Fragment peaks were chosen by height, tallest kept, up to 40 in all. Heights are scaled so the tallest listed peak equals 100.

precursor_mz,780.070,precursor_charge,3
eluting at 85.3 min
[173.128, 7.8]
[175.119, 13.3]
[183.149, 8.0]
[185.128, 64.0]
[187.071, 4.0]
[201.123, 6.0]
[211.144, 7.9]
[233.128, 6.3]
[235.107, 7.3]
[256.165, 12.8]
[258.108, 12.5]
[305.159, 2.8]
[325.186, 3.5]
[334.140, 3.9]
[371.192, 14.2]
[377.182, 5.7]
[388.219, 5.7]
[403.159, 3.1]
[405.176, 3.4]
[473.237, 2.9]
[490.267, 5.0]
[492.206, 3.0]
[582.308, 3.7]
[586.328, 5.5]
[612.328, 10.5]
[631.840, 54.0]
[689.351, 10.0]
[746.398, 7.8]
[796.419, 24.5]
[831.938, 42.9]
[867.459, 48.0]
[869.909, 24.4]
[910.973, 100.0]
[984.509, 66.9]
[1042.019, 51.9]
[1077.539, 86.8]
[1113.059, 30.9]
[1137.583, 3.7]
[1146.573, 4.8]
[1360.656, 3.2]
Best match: LAADFSAATLDVGRQWSQVFR (0.99)
Molecular formula: C105H160N30O31
Explained intensity: 85%
Backbone bonds with an ion: 12 of 20
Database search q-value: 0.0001
From protein: LINE-1 type transposase domain-containing protein 1 (L1td1, Q587J6)
Location: 205-225
Protein's organism: Mus musculus
Observed mass: 2337.188 Da
Ion assignments:
175.12	y1
185.13	b2
187.07	internal AD
235.11	internal FS
256.17	b3
258.11	internal AAD
305.16	y2-NH3
334.14	internal ADF
371.19	b4
377.18	internal FSAA
405.18	internal AADF
582.31	y9++
631.84	y10++
689.35	y11++
796.42	y13++
831.94	y14++
867.46	y15++
910.97	y16++
984.51	y17++
1042.02	y18++
1077.54	y19++
1113.06	y20++
1146.57	y9-NH3

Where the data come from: The sample comes from Mus musculus. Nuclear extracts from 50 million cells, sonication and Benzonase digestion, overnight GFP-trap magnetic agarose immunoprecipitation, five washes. The proteins had been digested by trypsin. The spectra come from Q Exactive HF-X, and fragmentation was by HCD.